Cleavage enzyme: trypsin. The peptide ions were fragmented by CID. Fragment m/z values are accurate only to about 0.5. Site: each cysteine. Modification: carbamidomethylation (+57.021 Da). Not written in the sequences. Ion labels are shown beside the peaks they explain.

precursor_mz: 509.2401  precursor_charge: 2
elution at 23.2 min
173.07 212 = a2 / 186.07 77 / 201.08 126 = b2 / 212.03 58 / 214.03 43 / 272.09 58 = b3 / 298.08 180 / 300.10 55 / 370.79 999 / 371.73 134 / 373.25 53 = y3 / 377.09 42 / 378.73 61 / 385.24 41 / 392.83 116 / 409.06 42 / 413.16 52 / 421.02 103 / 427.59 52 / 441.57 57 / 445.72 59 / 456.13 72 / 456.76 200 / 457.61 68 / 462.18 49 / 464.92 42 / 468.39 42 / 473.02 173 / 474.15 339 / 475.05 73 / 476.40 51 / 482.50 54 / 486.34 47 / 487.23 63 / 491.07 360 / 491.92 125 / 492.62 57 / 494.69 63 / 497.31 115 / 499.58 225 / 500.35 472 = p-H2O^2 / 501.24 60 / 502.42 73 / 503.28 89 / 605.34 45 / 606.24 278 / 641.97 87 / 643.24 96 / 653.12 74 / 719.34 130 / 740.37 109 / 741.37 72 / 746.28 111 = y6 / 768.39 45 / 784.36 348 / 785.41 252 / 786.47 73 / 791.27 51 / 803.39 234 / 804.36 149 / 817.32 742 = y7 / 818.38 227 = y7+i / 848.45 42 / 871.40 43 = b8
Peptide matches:
#1 SLADEEPEK | good, 95%
PTMs: none | Mass error: -0.6 ppm | Bond coverage: 4 of 8 | Precursor neutral mass: 1016.466 Da | Order not shown by the fragments: S1-L2, D4-E6, P7-E8